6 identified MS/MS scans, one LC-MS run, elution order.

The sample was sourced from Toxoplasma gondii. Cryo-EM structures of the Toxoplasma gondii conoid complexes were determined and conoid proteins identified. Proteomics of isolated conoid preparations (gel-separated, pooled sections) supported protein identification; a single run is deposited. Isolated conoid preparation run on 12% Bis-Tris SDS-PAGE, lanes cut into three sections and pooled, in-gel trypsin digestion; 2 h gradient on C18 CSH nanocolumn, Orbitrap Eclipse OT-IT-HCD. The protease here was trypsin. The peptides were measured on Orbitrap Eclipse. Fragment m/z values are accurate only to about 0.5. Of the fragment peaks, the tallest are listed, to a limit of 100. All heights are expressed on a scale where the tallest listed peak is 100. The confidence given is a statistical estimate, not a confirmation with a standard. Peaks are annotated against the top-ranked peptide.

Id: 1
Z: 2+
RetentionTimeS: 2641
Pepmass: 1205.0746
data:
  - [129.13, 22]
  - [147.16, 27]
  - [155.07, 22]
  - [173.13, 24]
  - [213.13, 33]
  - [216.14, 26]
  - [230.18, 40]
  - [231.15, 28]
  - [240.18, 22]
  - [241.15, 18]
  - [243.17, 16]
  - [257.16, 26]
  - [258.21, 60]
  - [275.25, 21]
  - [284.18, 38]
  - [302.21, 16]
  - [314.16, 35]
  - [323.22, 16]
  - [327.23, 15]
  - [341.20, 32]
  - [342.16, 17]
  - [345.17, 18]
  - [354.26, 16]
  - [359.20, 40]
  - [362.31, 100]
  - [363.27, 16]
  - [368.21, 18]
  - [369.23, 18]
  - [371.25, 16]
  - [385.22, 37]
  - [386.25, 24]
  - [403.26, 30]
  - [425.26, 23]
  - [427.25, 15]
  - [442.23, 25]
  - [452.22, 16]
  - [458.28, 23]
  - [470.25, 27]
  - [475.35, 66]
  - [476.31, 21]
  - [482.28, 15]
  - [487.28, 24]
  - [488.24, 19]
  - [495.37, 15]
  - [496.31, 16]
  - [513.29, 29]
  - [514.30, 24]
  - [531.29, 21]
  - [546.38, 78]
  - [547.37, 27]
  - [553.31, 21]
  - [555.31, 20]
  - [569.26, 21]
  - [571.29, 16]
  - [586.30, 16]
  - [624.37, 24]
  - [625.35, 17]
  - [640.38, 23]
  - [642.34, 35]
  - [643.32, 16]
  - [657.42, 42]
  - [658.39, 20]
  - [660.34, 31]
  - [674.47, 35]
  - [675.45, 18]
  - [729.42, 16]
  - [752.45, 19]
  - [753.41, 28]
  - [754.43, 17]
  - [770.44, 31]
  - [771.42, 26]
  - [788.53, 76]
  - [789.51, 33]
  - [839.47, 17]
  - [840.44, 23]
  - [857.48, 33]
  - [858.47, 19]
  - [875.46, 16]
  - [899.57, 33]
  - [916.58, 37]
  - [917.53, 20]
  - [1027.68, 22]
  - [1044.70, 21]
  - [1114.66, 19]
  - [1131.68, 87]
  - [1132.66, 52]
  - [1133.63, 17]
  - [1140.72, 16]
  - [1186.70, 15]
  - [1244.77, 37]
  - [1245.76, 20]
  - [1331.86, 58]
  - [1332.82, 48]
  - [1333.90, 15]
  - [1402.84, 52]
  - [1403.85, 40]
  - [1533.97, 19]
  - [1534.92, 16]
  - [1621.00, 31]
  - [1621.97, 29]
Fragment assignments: 147.16 y1 +K | 275.25 y2 +Q | 362.31 y3 +S | 475.35 y4 +L | 546.38 y5 +A | 674.47 y6 +Q | 788.53 y7 +N | 916.58 y8 +Q | 1044.70 y9 +Q | 1131.68 y10 +S | 1244.77 y11 +L | 1331.86 y12 +S | 1402.84 y13 +A | 1533.97 y14 +M | 1621.00 y15 +S | 173.13 b2 +AT | 302.21 b3 +E | 403.26 b4 +T | 531.29 b5 +Q | 660.34 b6 +E | 875.46 b8 +QS | 257.16 y2-18 | 258.21 y2-17 | 899.57 y8-17 | 1114.66 y10-17 | 284.18 b3-18 | 385.22 b4-18 | 513.29 b5-18 | 642.34 b6-18 | 770.44 b7-18 | 857.48 b8-18 | 657.42 y6-17 or y12-18^2 | 363.27 y3 13C | 476.31 y4 13C | 547.37 y5 13C | 675.45 y6 13C | 789.51 y7 13C | 917.53 y8 13C | 1132.66 y10 13C | 1245.76 y11 13C | 1332.82 y12 13C | 1403.85 y13 13C | 1534.92 y14 13C | 1621.97 y15 13C
Likeliest peptide: ATETQEQSMASLSQQNQALSQK at M+1 (confident)
Calculated mass: 2407.1285 Da; Order not shown by the fragments: A1-T2

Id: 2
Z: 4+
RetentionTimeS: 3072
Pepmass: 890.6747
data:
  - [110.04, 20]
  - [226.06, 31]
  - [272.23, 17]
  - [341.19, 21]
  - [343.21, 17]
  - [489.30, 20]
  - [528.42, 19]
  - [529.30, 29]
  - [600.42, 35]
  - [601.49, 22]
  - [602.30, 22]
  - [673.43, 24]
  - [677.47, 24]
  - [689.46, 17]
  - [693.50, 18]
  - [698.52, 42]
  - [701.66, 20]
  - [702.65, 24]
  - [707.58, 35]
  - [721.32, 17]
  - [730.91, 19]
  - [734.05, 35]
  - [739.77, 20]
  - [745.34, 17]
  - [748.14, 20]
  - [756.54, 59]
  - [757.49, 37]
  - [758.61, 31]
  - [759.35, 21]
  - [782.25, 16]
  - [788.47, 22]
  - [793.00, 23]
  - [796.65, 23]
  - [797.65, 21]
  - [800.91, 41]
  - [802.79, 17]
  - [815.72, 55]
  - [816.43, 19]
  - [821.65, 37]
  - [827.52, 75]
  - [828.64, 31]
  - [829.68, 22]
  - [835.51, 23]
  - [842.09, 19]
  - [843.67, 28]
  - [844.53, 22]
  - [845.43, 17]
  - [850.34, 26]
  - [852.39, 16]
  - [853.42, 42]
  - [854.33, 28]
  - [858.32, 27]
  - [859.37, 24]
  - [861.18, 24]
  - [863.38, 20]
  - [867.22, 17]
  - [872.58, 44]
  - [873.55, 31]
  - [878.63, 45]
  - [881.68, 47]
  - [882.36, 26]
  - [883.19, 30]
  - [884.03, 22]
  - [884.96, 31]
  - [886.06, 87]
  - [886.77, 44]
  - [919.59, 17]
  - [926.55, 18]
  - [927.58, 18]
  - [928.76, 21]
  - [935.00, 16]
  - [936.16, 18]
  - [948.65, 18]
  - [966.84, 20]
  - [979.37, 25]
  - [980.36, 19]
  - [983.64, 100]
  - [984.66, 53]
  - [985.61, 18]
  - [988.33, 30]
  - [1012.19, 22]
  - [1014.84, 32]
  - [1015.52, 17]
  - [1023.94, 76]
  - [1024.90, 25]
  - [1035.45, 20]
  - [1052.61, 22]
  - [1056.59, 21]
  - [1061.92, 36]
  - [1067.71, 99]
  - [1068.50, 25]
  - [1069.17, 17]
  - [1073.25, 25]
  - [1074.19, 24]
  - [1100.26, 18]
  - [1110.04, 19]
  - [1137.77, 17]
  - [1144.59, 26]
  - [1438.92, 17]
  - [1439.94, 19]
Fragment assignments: 272.23 y2 +PR | 343.21 y3 +A | 529.30 y4 +W | 600.42 y5 +A | 756.54 y7 +GV | 827.52 y8 +A | 926.55 y9 +V | 983.64 y10 +G | 1438.92 y15 | 788.47 y16^2 +H | 988.33 y21^2 | 1023.94 y22^2 +A | 1073.25 y23^2 +V | 821.65 b25^3 | 341.19 b3-18 | 707.58 b13^2 or b21^3 | 886.06 prec-18^4 | 110.04 imm(H) | 757.49 y7 13C | 828.64 y8 13C | 984.66 y10 13C | 1439.94 y15 13C
Likeliest peptide: ENDPADDHSHGTHVAGTIGAHGNNGIGVAGVAWAPR at M+2 (fairly confident)
Calculated mass: 3556.6581 Da; Order not shown by the fragments: E1-H13, G16-A20, G22-G25, G30-V31, P35-R36

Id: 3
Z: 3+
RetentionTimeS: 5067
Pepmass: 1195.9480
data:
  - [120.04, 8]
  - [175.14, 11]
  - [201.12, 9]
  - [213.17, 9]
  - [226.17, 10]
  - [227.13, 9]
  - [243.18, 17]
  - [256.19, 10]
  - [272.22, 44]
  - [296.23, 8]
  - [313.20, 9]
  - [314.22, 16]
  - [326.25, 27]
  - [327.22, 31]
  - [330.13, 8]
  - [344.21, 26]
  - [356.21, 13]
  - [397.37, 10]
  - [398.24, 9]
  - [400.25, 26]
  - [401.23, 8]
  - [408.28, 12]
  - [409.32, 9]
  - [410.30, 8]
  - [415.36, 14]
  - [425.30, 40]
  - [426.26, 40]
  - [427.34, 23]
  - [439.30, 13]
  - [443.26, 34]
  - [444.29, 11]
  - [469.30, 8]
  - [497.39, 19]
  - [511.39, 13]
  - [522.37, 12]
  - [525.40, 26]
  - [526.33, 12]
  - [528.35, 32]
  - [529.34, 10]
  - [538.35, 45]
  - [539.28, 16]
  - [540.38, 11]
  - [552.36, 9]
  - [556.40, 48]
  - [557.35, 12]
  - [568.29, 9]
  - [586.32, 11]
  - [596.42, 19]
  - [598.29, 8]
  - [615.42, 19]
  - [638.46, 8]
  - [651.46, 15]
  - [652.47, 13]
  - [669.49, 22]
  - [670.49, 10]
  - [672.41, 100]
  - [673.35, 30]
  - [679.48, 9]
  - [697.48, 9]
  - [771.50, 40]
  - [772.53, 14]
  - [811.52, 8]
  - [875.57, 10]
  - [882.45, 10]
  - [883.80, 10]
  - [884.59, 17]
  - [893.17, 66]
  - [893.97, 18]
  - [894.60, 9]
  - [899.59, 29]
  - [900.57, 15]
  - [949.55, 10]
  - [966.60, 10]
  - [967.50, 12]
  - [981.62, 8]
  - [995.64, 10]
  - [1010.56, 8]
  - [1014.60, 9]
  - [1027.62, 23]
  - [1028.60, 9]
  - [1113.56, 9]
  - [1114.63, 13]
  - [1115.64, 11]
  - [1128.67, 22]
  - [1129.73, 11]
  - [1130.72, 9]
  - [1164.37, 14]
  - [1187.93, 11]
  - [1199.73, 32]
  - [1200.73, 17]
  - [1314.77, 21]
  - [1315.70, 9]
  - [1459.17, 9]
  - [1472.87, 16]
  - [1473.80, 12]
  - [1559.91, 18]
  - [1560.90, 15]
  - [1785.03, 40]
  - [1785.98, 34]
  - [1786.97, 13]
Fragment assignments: 175.14 y1 +R | 272.22 y2 +P | 400.25 y3 +Q | 528.35 y4 +Q | 615.42 y5 +S | 672.41 y6 +G | 771.50 y7 +V | 899.59 y8 +Q | 1027.62 y9 +Q | 1128.67 y10 +T | 1199.73 y11 +A | 1314.77 y12 +D | 1472.87 y14 +GT | 1559.91 y15 +S | 1785.03 y17 +PQ | 893.17 y17^2 | 966.60 y18^2 +F | 243.18 b2 +LE | 344.21 b3 +T | 443.26 b4 +V | 556.40 b5 +L | 669.49 b6 +I | 995.64 b10 | 949.55 b20^2 | 598.29 y5-17 | 326.25 b3-18 | 425.30 b4-18 | 538.35 b5-18 | 651.46 b6-18 | 415.36 a4 | 120.04 imm(F) | 401.23 y3 13C | 444.29 b4 13C | 529.34 y4 13C | 539.28 b5-18 13C | 557.35 b5 13C | 670.49 b6 13C | 673.35 y6 13C | 772.53 y7 13C | 900.57 y8 13C | 1028.60 y9 13C | 1129.73 y10 13C | 1200.73 y11 13C | 1315.70 y12 13C | 1473.80 y14 13C | 1560.90 y15 13C | 1785.98 y17 13C
Likeliest peptide: LETVLIPSAAVVATGGSSFPQSGTDATQQVGSQQPR at M+1 (confident)
Calculated mass: 3583.8118 Da; Order not shown by the fragments: L1-E2, P7-A10, V11-S18, G23-T24

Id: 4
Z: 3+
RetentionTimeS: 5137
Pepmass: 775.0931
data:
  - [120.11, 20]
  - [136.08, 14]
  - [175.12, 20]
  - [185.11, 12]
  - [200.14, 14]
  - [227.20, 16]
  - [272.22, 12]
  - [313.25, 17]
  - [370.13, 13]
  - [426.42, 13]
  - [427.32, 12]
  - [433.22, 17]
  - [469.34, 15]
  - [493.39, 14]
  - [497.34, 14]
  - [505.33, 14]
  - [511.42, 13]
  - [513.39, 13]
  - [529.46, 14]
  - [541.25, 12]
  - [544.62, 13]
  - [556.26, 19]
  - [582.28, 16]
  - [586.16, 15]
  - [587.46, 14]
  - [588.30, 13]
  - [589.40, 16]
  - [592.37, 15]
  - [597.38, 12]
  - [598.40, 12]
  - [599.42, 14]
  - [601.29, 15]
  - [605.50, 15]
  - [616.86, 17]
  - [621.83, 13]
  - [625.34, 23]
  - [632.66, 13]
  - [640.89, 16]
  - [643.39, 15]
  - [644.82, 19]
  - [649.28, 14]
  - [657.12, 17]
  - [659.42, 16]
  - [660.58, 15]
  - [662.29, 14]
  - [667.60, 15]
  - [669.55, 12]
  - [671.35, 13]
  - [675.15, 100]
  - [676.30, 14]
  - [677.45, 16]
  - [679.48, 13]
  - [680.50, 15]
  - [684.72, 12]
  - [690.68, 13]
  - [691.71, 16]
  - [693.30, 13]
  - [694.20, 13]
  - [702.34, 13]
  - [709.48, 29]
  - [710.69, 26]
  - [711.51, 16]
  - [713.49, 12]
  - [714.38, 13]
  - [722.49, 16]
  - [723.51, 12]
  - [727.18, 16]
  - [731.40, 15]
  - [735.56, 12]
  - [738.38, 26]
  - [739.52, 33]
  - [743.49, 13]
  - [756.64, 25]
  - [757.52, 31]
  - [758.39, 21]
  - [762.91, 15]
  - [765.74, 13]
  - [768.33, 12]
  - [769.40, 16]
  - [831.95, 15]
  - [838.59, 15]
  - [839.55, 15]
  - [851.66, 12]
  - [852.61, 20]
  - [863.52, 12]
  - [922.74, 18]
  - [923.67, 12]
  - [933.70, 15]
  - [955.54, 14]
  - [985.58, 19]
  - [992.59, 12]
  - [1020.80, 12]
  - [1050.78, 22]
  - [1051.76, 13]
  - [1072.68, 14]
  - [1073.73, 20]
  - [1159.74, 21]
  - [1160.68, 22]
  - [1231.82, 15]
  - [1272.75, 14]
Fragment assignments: 175.12 y1 +R | 709.48 y6 | 838.59 y7 +E | 985.58 y8 +F | 1072.68 y9 +S | 1159.74 y10 +S | 1272.75 y11 +L | 497.34 b4 | 625.34 b5 +Q | 851.66 b7 +LL | 426.42 b7^2 | 922.74 b8 +A | 1050.78 b9 +Q | 669.55 b12^2 +LSS | 120.11 imm(F) | 136.08 imm(Y) | 923.67 b8 13C | 1051.76 b9 13C
Likeliest peptide: LRQVQLLAQLSSFEGNVYTR at M+1 (confident)
Calculated mass: 2321.2492 Da; Order not shown by the fragments: L1-V4, G15-T19

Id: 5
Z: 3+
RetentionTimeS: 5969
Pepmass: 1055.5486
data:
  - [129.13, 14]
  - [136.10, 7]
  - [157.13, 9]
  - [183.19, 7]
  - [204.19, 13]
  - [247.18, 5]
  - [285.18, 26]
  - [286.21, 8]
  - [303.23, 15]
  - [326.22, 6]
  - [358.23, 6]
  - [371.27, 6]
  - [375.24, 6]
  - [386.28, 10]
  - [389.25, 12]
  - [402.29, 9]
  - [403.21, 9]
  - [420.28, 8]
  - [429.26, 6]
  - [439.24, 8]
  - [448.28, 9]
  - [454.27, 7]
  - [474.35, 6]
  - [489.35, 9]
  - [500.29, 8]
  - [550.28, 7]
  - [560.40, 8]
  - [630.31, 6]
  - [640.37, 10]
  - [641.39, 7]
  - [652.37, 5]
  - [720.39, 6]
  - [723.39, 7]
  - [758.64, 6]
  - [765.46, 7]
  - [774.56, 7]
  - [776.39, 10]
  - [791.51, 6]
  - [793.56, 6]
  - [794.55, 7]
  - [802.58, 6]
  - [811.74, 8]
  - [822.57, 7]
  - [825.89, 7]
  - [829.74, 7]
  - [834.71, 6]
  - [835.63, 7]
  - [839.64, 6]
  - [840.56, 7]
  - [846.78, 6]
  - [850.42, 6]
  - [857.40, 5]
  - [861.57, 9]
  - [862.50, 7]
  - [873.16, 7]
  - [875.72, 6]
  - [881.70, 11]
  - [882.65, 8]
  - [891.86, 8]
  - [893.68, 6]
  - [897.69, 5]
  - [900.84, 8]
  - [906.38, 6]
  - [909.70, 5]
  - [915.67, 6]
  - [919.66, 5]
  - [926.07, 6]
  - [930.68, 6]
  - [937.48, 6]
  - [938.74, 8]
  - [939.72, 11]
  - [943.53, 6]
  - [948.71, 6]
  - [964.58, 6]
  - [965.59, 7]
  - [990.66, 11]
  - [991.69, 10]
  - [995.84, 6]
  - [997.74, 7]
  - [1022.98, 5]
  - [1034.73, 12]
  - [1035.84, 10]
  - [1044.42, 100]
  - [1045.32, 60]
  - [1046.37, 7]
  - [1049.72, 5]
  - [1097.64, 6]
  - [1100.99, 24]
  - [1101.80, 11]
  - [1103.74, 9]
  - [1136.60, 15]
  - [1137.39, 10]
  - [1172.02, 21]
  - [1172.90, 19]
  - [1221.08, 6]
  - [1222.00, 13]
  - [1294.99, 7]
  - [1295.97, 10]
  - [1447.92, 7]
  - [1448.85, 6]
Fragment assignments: 204.19 y2 +GK | 303.23 y3 +V | 402.29 y4 +V | 489.35 y5 +S | 560.40 y6 +A | 774.56 y8 +TL | 861.57 y9 +S | 990.66 y10 +E | 1103.74 y11 +I | 1447.92 y14 +SEK | 881.70 y17^2 +QAD | 1044.42 y20^2 +PLD | 1100.99 y21^2 +I | 1136.60 y22^2 +A | 1172.02 y23^2 +A | 157.13 b2 +GV | 285.18 b3 +Q | 448.28 b4 +Y | 723.39 b6 +QM(+15.99) | 964.58 b9 +VAA | 420.28 a4 | 129.13 a2 or y1-18 | 136.10 imm(Y) | 1448.85 y14 13C
Likeliest peptide: GVQYQM(+15.99)VAAIPLDQADSEKIESTLASVVGK at M+1 (fairly confident); GVQYQM(+15.99)VAAIPLDQ(+0.98)ADSEKIESTLASVVGK (doubtful)
Deamidation and a 13C precursor both add about 1 Da.
Calculated mass: 3162.6118 Da; Order not shown by the fragments: G1-V2, Q5-M6, P11-D13, Q14-D16, S17-K19, T23-L24, G29-K30

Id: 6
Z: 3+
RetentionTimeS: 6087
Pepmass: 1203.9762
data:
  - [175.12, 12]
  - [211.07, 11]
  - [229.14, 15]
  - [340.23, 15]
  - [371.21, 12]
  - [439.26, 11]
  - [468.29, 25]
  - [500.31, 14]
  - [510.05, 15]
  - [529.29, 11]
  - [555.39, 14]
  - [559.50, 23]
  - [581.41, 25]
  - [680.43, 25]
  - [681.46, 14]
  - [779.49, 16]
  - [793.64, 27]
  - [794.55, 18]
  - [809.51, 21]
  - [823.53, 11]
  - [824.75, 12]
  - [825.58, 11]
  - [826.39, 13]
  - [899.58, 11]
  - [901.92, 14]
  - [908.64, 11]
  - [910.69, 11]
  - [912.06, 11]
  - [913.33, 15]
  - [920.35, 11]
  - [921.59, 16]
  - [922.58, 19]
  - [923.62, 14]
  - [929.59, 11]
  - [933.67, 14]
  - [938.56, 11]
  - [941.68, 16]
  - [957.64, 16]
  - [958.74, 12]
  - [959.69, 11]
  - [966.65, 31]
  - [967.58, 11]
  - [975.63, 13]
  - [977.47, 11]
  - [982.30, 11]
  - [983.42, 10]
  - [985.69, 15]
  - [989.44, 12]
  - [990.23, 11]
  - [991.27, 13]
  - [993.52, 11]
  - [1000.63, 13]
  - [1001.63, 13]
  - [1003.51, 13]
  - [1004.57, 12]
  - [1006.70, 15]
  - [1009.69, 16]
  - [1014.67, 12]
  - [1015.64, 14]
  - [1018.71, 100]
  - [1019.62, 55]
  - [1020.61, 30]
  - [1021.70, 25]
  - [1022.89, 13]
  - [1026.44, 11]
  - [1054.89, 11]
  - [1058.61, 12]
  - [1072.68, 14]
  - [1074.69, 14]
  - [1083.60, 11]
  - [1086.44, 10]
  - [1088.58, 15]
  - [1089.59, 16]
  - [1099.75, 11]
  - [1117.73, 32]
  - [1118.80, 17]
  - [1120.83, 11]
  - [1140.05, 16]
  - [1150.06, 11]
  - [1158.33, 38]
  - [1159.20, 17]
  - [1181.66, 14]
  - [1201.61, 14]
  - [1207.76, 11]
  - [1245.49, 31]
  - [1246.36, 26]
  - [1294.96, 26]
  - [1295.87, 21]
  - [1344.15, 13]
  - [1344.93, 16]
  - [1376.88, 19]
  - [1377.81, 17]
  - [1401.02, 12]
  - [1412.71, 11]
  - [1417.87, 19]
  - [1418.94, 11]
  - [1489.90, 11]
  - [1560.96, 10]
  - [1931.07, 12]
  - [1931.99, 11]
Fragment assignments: 175.12 y1 +R | 559.50 y5 | 793.64 y7 +PH | 921.59 y8 +Q | 1018.71 y9 +P | 510.05 y9^2 | 1117.73 y10 +V | 1376.88 y12 +C(+57.02)V | 1489.90 y13 +L | 1560.96 y14 +A | 1931.07 y18 | 1158.33 y22^2 | 1201.61 y23^2 +S | 1245.49 y24^2 +S | 1401.02 y27^2 +LVV | 229.14 b2 +VE | 809.51 b7 | 922.58 b8 +L | 1120.83 b10 +VV | 1207.76 b11 +S | 1000.63 y9-18 | 1099.75 y10-18 | 1001.63 y19^2 or y9-17 | 1294.96 y25^2 or b12 | 794.55 y7 13C | 923.62 b8 13C | 1019.62 y9 13C | 1118.80 y10 13C | 1377.81 y12 13C | 1931.99 y18 13C
Likeliest peptide: VELPLEQLVVSSPESAPSGEALC(+57.02)VVPQPHSILAR at M+1 (confident)
Calculated mass: 3607.8920 Da; Order not shown by the fragments: V1-E2, L3-Q7, P13-A16, P17-E20, C23-V24, P28-H29, S30-A33